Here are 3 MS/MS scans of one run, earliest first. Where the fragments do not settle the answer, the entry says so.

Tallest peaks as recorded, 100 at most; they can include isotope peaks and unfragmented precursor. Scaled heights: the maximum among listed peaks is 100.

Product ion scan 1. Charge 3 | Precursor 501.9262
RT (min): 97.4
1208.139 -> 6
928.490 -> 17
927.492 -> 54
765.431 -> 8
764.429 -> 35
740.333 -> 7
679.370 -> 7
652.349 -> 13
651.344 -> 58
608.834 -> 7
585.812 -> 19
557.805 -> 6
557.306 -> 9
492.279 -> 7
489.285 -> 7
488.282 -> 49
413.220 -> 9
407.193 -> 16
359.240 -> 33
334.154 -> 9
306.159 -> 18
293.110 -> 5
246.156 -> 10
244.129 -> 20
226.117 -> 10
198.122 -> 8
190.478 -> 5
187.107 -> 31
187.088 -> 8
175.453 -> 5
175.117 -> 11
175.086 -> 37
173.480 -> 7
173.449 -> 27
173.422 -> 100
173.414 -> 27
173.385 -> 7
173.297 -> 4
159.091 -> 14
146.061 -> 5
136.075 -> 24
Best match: FWGK[Carboxymethyl]YLYEIAR
Probability: 75%
Explained peaks: y5 = 651.344, y7 = 927.492, y4 = 488.282, y6 = 764.429, y3 = 359.240, immonium Y = 136.075, internal-GK[Carboxymethyl] = 244.129, y9++ = 585.812, a2 = 306.159, y7 iso1 = 928.490, internal-GK[Carboxymethyl]Y = 407.193, immonium W = 159.091, y5 iso1 = 652.349, y1 = 175.117, y2 = 246.156, b2 = 334.154, y6 iso1 = 765.431, y4 iso1 = 489.285, b5 = 740.333, internal-YE = 293.110

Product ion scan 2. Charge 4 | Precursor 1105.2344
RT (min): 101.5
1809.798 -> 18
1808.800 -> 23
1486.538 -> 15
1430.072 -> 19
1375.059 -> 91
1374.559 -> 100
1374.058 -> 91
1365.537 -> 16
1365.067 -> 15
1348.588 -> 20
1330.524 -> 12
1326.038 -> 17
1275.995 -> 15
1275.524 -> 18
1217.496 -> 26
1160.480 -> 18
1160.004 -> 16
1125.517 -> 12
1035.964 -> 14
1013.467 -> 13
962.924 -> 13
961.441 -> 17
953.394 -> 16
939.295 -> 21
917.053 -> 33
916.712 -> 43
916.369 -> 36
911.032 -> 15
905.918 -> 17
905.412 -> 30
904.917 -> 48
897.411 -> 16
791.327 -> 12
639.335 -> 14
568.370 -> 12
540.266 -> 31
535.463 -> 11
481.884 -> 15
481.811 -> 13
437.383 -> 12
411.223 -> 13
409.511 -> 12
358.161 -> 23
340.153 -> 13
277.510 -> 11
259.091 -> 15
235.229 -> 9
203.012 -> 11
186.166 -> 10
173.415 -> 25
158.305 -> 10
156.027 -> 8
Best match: EEVVTVGNSVNEGLNQPTDDSC[Carboxymethyl]FDPYTVSHYAVGDEWER picked at isotope +2
Probability: 80%
Explained peaks: y23++ iso1 = 1374.559, y23++ = 1374.058, y23++ iso2 = 1375.059, y15++ = 904.917, y23+++ = 916.369, b5-H2O = 540.266, y15++ iso1 = 905.412, y20++ = 1217.496, y15 = 1808.800, b3 = 358.161, y11 = 1348.588, y15 iso1 = 1809.798, y8 = 961.441, y15++ iso2 = 905.918, y19++ = 1160.004, b9-H2O = 897.411, y23-NH3++ = 1365.537, y23-H2O++ = 1365.067, b2 = 259.091, y17++ = 1035.964, b6-H2O = 639.335, b3-H2O = 340.153, y6 = 791.327

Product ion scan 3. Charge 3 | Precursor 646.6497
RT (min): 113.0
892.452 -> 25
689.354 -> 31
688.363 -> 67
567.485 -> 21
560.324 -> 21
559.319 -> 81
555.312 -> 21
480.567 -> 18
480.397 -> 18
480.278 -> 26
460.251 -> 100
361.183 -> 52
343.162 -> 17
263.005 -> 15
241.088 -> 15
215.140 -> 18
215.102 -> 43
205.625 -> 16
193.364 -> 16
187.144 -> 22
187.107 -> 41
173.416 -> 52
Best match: DVVQITC[Carboxymethyl]LDGFEVVEGR picked at isotope +1
Probability: 90%
Calculated mass: 1935.9248 Da; Bond coverage: 7 of 16
Explained peaks: y4 = 460.251, y5 = 559.319, y6 = 688.363, y3 = 361.183, b2 = 215.102, a2 = 187.107, y8 = 892.452, internal-IT-CO = 187.144, b5 = 555.312, y5 iso1 = 560.324, internal-IT = 215.140

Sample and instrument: Organism of origin: Homo sapiens. Experimental condition: strain: adipose-derived mesenchymal stromal cells; material: conditioned medium; treatment: none (resting); extract: proteins retained on 3 kDa filter. The peptides result from digestion with trypsin. Measured on Orbitrap Fusion.